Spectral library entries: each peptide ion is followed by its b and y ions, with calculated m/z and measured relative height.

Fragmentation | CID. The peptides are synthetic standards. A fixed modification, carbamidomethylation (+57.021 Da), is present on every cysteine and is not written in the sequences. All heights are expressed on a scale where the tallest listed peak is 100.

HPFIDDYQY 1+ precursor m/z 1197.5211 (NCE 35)
382.187	2	b3
473.203	16	y3
495.271	6	b4
588.230	16	y4
610.298	7	b5
703.257	5	y5
725.325	23	b6
816.341	10	y6
888.389	33	b7
963.409	80	y7
1016.447	69	b8
1060.462	100	y8

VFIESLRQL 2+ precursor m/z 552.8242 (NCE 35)
247.144	49	b2
260.160	10	y2
360.228	16	b3
416.262	35	y3
423.248	4	b7++
429.756	25	y7++
487.277	45	b8++
489.271	20	b4
503.290	12	y8++
529.346	40	y4
576.303	6	b5
616.378	53	y5
689.387	13	b6
745.420	71	y6
845.488	44	b7
858.504	100	y7
973.547	15	b8
1005.573	3	y8

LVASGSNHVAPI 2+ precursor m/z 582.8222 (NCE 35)
213.160	5	b2
229.155	56	y2
284.197	3	b3
300.192	4	y3
371.229	2	b4
383.696	1	b8++
468.749	2	b10++
476.746	10	y10++
517.275	10	b11++
526.280	1	y11++
536.319	1	y5
650.362	1	y6
737.394	2	y7
766.384	1	b8
794.416	6	y8
865.453	8	b9
881.448	8	y9
936.490	100	b10
952.485	25	y10

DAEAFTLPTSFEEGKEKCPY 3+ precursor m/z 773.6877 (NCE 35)
279.134	6	y2
316.114	6	b3
387.151	8	b4
534.219	10	b5
635.267	6	b6
696.302	2	y5
737.830	2	y12++
748.351	8	b7
786.356	68	y13++
842.898	38	y14++
881.419	2	y7
893.422	100	y15++
966.956	99	y16++
1002.475	62	y17++
1033.484	1	b10
1066.996	14	y18++
1069.491	2	b19++
1139.504	2	y9

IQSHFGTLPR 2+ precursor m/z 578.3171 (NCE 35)
175.119	4	y1
242.150	15	b2
272.172	17	y2
329.182	8	b3
345.700	2	y6++
385.256	14	y3
386.193	2	b7++
414.230	24	y7++
442.735	3	b8++
457.746	84	y8++
466.241	13	b4
486.303	9	y4
491.261	2	b9++
521.775	21	y9++
543.325	65	y5
613.309	22	b5
670.331	9	b6
690.393	73	y6
771.378	8	b7
827.452	30	y7
884.462	15	b8
914.484	100	y8
981.515	3	b9
1042.543	2	y9

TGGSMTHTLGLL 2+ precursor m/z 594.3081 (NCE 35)
245.186	4	y2
302.207	5	y3
303.130	2	b4
415.292	2	y4
434.170	3	b5
443.247	2	y8++
472.219	7	b10++
486.763	2	y9++
515.273	63	y10++
516.339	5	y5
528.761	100	b11++
535.218	3	b6
543.784	3	y11++
653.398	5	y6
672.277	5	b7
754.446	13	y7
773.325	4	b8
885.486	8	y8
886.409	32	b9
943.430	23	b10
972.518	2	y9
1029.540	4	y10
1056.514	17	b11

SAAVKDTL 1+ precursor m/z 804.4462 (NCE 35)
230.114	5	b3
329.182	32	b4
348.177	2	y3
457.277	18	b5
476.271	66	y4
572.304	94	b6
575.340	53	y5
646.377	26	y6
673.352	100	b7

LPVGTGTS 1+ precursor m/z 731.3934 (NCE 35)
211.144	3	b2
264.119	3	y3
310.213	23	b3
365.167	4	y4
367.234	27	b4
422.188	39	y5
468.282	43	b5
521.257	24	y6
525.303	47	b6
618.309	100	y7
626.351	50	b7

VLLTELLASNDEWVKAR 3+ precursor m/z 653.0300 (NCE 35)
213.160	6	b2
326.244	3	b3
427.292	1	b4
509.259	8	y8++
552.775	16	y9++
556.334	3	b5
588.294	24	y10++
644.836	12	y11++
669.418	2	b6
701.378	13	y12++
765.899	13	y13++
782.502	4	b7
816.423	33	y14++
853.539	3	b8
872.965	100	y15++
929.507	6	y16++
940.571	1	b9

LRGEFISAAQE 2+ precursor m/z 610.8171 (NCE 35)
270.192	5	b2
276.119	21	y2
327.214	7	b3
347.156	15	y3
358.708	3	b6++
402.224	3	b7++
418.193	11	y4
437.743	13	b8++
456.257	13	b4
473.261	47	b9++
505.225	60	y5
537.291	72	b10++
554.275	11	y10++
603.325	10	b5
618.309	4	y6
716.409	100	b6
765.378	23	y7
803.441	30	b7
874.478	55	b8
894.420	10	y8
945.515	84	b9
951.442	5	y9
1073.574	16	b10

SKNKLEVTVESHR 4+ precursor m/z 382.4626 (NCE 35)
156.593	26	y2++
175.119	20	y1
176.756	5	y4+++
191.124	9	b5+++
200.109	97	y3++
216.134	16	b2
229.640	7	b4++
243.461	15	y6+++
264.630	12	y4++
267.161	2	b7+++
276.484	2	y7+++
286.182	27	b5++
300.843	11	b8+++
312.178	38	y2
314.164	18	y5++
319.498	3	y8+++
330.177	7	b3
333.866	5	b9+++
350.703	14	b6++
357.193	19	y9+++
364.688	48	y6++
376.880	3	b10+++
399.210	93	y3
400.237	39	b7++
405.891	6	b11+++
414.222	27	y7++
437.905	100	y11+++
450.761	50	b8++
451.577	33	b12+++
458.272	20	b4
478.743	30	y8++
480.604	15	y12+++
500.295	66	b9++
528.253	66	y4
535.285	15	y9++
564.817	43	b10++
571.356	5	b5
599.333	5	y10++
608.333	3	b11++
627.321	14	y5
700.399	5	b6
728.369	8	y6
799.467	11	b7
900.515	5	b8